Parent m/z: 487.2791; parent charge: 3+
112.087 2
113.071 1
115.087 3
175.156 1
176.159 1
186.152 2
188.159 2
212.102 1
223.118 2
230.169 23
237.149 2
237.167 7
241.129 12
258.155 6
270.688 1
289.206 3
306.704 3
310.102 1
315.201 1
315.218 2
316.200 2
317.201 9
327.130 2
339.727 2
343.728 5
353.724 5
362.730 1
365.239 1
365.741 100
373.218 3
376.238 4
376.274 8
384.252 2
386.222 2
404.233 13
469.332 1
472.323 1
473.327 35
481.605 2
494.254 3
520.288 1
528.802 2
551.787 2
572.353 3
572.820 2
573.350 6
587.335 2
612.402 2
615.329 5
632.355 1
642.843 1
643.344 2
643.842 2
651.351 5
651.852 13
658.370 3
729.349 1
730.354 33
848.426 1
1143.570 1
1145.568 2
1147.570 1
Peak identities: 112.087 -> immonium R-NH3, 212.102 -> internal PN, 230.169 -> cleaved tag, 237.167 -> y(2)²⁺, 258.155 -> internal TR, 289.206 -> a(1), 306.704 -> y(3)-NH3²⁺, 315.218 -> y(3)²⁺, 317.201 -> b(1), 327.130 -> internal PND, 365.741 -> y(4)²⁺, 376.238 -> a(2), 376.274 -> y(1), 386.222 -> b(2)-H2O, 404.233 -> b(2), 473.327 -> y(2), 481.605 -> p-NH3³⁺, 494.254 -> b(7)²⁺, 520.288 -> y(7)-NH3²⁺, 528.802 -> y(7)²⁺, 587.335 -> a(4), 612.402 -> y(3)-NH3, 615.329 -> b(4), 730.354 -> b(5)
Best hit: (tmt)-SSPNDTRPK(tmt)
Conf.: 0.99
Formula: C56[13C]8H108N16[15N]2O20
Error: -2.8 ppm
Species: Mus musculus
Order not shown by the fragments: P3-N4

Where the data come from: The sample analysed here came from Mus musculus. Sample details: material: CD4+ T cell blasts; extract: streptavidin affinity purification; mixed: p110δ-AviTag vs control pull-down, unstimulated vs TCR-stimulated. Proteolytic enzyme: trypsin. Spectra were recorded on Q Exactive Plus using HCD fragmentation.